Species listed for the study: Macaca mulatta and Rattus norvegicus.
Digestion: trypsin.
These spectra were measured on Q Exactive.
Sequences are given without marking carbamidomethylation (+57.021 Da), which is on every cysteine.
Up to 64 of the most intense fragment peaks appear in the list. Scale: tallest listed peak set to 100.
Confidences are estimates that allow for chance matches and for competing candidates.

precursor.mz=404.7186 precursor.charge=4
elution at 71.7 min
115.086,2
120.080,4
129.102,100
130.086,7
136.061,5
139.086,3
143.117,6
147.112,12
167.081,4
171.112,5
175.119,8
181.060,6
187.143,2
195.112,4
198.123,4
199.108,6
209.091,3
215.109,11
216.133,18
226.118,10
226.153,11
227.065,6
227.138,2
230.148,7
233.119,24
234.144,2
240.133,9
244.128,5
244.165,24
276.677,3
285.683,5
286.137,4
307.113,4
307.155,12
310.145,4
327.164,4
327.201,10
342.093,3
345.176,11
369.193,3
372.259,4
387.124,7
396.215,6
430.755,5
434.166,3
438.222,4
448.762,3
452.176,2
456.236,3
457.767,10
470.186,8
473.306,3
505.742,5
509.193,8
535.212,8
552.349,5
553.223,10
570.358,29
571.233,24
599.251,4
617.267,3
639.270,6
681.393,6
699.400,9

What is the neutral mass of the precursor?
A neutral mass of 1614.845 Da follows from (m/z − 1.00728) × 4.

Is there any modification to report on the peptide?
No.

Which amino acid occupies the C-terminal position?
Lysine, written K.

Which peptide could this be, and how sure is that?
EDDKTLSKEPTKPK
Confidence in the match: 99%

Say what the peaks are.
129.102 [y1-H2O] | 130.086 [y1-NH3] | 147.112 [y1] | 226.153 [y2-H2O] | 227.065 [b2-H2O] | 227.138 [y2-NH3] | 244.165 [y2] | 276.677 [y5-H2O^2] | 285.683 [y5^2] | 327.164 [int. DKT-H2O] | 327.201 [int. PTK] | 342.093 [b3-H2O] | 345.176 [int. DKT] | 372.259 [y3] | 448.762 [y8-H2O^2] | 457.767 [y8^2] | 470.186 [b4-H2O] | 473.306 [y4] | 552.349 [y5-H2O] | 570.358 [y5] | 571.233 [b5-H2O] | 681.393 [y6-H2O] | 699.400 [y6]

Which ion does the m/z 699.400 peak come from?
m/z 699.400 is y6: the last 6 residues (EPTKPK), charge 1+.